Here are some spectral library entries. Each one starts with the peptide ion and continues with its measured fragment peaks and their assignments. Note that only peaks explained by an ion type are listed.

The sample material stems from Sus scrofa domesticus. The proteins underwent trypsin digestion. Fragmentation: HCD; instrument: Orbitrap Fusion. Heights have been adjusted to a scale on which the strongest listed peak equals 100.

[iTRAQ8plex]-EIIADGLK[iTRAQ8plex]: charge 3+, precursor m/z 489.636
434.250 (100.0) = b1
451.314 (79.9) = y1
519.340 (13.7) = a2
547.335 (81.2) = b2
564.400 (6.0) = y2
621.419 (10.3) = y3
660.419 (22.0) = b3
736.447 (6.0) = y4
903.507 (7.4) = b6
ID confidence: very strong